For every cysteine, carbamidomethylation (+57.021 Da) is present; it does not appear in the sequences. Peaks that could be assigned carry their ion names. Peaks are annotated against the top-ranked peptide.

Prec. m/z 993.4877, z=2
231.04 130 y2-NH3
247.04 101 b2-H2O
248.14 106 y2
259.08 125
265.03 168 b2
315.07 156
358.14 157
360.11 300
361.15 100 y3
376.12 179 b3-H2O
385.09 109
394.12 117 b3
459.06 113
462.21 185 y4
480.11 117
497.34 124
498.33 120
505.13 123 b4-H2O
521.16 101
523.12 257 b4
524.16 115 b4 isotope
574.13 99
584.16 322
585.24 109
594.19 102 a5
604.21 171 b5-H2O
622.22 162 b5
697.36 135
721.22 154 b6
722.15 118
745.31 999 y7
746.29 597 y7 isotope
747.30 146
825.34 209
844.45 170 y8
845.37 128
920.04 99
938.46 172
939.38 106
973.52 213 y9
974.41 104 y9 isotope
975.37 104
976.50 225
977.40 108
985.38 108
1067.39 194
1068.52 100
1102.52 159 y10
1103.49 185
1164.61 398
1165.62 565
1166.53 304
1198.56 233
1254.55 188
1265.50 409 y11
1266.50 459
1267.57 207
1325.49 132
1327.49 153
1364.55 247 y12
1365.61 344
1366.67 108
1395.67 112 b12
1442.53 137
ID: YTEEVVYEEVPGETITK
Confidence in the match: 0.99
Other contenders: none in contention
Modified residues: none
Precursor mass error: +4.6 ppm
Matched intensity: 41%
Backbone bonds with an ion: 13 of 16
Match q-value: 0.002
Protein's organism: Homo sapiens
Specificity: one end was not made by the enzyme
Residues the ladder does not order: Y1-T2, P11-G12, T16-K17

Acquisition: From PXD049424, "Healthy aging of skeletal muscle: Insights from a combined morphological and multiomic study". The sample comes from Homo sapiens. Sample details: material: skeletal muscle biopsy; clinical group: healthy (no neuromuscular disorder); extract: whole tissue protein lysate, tryptic digest. Peptides were generated by digestion with trypsin. Fragmentation by HCD; spectra measured on Orbitrap Fusion Lumos. Fragment tolerance: 0.5 m/z.